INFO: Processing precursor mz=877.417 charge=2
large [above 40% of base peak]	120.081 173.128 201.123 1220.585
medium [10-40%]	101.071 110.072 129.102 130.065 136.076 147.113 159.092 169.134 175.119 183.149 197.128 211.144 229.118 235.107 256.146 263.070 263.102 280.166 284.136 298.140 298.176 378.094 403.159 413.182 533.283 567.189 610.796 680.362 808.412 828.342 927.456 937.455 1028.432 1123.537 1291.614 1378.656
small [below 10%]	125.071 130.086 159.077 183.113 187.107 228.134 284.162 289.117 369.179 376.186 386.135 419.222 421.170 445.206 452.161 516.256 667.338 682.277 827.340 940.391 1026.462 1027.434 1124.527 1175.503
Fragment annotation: 101.071 is imm. Q | 120.081 is imm. F | 159.092 is imm. W | 175.119 is y1 | 235.107 is a2 | 263.102 is b2 | 376.186 is b3 | 413.182 is internal-PWE | 445.206 is b4-H2O | 516.256 is y4-NH3 | 533.283 is y4 | 610.796 is y9(2+) | 808.412 is y6 | 937.455 is y7 | 1123.537 is y8 | 1220.585 is y9 | 1291.614 is y10 | 1378.656 is y11
Top hit: FDLSAPWEQFPNFR (almost certain)
Mods: none
Chemical formula: C84H112N20O22
Intensity explained: 39%
Backbone bonds with an ion: 9 of 13
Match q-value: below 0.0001
From protein: NADH dehydrogenase [ubiquinone] iron-sulfur protein 3, mitochondrial (ND-30, Q9VZU4)
Location: 235-248
Organism: Drosophila melanogaster
Precursor neutral mass: 1752.819 Da

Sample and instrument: Species sampled: Drosophila melanogaster. Peptides were generated by digestion with trypsin. Acquired on Q Exactive with HCD.